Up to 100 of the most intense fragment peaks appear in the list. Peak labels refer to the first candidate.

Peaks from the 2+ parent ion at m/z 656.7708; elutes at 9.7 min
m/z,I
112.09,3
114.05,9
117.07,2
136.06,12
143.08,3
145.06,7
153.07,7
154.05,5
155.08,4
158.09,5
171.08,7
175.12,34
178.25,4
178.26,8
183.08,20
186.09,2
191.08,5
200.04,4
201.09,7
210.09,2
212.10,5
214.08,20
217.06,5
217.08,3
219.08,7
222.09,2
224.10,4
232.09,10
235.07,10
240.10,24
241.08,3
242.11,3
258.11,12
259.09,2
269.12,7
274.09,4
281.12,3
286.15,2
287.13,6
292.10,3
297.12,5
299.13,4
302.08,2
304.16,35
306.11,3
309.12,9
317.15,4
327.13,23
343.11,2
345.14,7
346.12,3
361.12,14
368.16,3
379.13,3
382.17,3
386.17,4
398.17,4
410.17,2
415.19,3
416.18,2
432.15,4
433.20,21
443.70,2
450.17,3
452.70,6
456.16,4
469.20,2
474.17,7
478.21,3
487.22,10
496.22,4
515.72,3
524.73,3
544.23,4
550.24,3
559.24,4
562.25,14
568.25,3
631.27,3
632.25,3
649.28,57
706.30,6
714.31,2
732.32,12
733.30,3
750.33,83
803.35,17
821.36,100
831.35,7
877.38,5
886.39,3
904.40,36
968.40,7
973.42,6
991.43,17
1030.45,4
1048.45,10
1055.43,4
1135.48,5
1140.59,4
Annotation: y1 +R (175.12), y2 +E (304.16), y3 +E (433.20), y4 +E (562.25), y5 +S (649.28), y6 +T (750.33), y7 +A (821.36), y8 +M(ox) (968.40), y9 +S (1055.43), b1 +(ac)-A (114.05), b2 +S (201.09), b3 +G (258.11), b4 +S (345.14), y1-NH3 (158.09), y2-H2O (286.15), y2-NH3 (287.13), y3-H2O (415.19), y3-NH3 (416.18), y4-H2O (544.23), y5-H2O (631.27), y5-NH3 (632.25), y6-H2O (732.32), y7-H2O (803.35), y8-CH4SO (904.40), y9-CH4SO (991.43), y10-CH4SO (1048.45), y11-CH4SO (1135.48), b2-H2O (183.08), b3-H2O (240.10), b4-H2O (327.13), b5-H2O (474.17), a4 (317.15), internal SG-CO (117.07), internal SG (145.06), internal M(ox)A-CO (191.08), internal SGS-H2O (214.08), internal SM(ox)-H2O (217.06), internal SE (217.08), internal M(ox)A (219.08), internal SGS (232.09), internal SM(ox) (235.07), internal EE-H2O (241.08), internal EE (259.09), internal GSM(ox)-H2O (274.09), internal GSM(ox) (292.10), internal SM(ox)A (306.11), internal SEE (346.12), internal SGSM(ox) (379.13), imm R-NH3 (112.09)
Peptide: (ac)-ASGSM(ox)ATSEEER, 99%
Mods: acetylation on the N-terminus and oxidation on M5
Precursor error: +1.7 ppm
Share of listed intensity explained: 75%
Cleavages seen: 11 of 11
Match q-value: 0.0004
Neutral mass: 1311.527 Da
Order taken from the database: none

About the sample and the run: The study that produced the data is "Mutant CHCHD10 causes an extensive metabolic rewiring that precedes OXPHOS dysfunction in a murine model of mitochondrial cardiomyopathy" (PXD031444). Organism of origin: Mus musculus. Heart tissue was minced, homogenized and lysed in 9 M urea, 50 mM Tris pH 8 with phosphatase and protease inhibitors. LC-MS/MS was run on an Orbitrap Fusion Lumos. Sample conditions: material: heart. The proteins underwent trypsin digestion. Fragmentation: HCD; instrument: Orbitrap Fusion Lumos.